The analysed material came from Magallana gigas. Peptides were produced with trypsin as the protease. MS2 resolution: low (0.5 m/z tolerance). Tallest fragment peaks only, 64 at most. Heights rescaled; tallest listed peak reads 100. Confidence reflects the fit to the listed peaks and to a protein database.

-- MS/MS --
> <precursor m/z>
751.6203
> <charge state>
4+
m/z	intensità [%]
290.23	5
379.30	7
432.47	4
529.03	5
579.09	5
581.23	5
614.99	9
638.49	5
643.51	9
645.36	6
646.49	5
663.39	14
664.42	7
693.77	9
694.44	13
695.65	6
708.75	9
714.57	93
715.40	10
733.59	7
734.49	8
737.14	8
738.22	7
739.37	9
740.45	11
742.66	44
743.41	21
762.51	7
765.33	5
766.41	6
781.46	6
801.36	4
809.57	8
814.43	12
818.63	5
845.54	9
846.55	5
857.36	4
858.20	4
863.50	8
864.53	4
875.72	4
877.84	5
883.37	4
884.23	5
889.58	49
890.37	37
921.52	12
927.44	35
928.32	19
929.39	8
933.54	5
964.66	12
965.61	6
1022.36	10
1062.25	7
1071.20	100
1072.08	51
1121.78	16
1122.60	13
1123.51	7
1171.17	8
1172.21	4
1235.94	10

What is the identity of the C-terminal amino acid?
Lysine (K)

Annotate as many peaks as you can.
1071.20 (y19^2+), 714.57 (y19^3+), 889.58 (y24^3+), 927.44 (y25^3+), 1121.78 (y20^2+), 663.39 (b6), 921.52 (y16^2+), 814.43 (b15^2+), 1022.36 (y18^2+), 1235.94 (y22^2+), 693.77 (b13^2+), 845.54 (b8-18), 614.99 (y16^3+), 809.57 (y14^2+), 1171.17 (y21^2+), 863.50 (b8), 762.51 (b7), 664.42 (b6 isotope), 645.36 (b6-18), 877.84 (y15^2+), 846.55 (b8-18 isotope), 864.53 (b8 isotope), 432.47 (b8^2+)

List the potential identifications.
HSLPVEVTPSDSHQLMNIQGQDRETGK
Confidence in the match: 99%

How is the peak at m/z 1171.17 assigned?
Peak at m/z 1171.17, assigned y21^2+: the last 21 residues (VTPSDSHQLMNIQGQDRETGK), charge 2+.

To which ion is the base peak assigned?
m/z 1071.20 is labelled y19^2+, which refers to the last 19 residues (PSDSHQLMNIQGQDRETGK), charge 2+.